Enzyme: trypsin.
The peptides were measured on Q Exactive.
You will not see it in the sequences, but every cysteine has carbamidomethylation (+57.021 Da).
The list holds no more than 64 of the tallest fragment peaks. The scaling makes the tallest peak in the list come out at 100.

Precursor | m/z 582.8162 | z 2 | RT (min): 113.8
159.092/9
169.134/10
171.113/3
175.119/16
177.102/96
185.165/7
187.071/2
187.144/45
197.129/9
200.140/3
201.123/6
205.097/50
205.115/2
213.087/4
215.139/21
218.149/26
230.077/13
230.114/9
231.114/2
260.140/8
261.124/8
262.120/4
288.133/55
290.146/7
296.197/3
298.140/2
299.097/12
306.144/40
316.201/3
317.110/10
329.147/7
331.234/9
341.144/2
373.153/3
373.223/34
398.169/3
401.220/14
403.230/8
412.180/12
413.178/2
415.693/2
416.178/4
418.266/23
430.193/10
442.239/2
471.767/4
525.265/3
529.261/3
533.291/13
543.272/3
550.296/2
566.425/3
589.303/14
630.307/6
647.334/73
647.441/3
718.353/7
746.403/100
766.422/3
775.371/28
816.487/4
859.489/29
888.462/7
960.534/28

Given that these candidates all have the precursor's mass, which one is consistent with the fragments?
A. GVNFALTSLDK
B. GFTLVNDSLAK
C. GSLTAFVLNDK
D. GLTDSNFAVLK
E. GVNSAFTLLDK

Option B, GFTLVNDSLAK.

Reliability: 0.99
Assignments:
| m/z | ion |
|---|---|
| 177.102 | a2 |
| 187.144 | TL-CO internal |
| 197.129 | TL-H2O internal |
| 200.140 | y2-H2O |
| 201.123 | y2-NH3 |
| 205.097 | b2 |
| 215.139 | TL internal |
| 218.149 | y2 |
| 230.077 | ND internal |
| 288.133 | b3-H2O |
| 299.097 | NDS-H2O internal |
| 306.144 | b3 |
| 317.110 | NDS internal |
| 329.147 | VND internal |
| 331.234 | y3 |
| 401.220 | b4-H2O |
| 416.178 | VNDS internal |
| 418.266 | y4 |
| 430.193 | NDSL internal |
| 471.767 | y9-H2O^2 |
| 533.291 | y5 |
| 630.307 | y6-NH3 |
| 647.334 | y6 |
| 746.403 | y7 |
| 859.489 | y8 |
| 960.534 | y9 |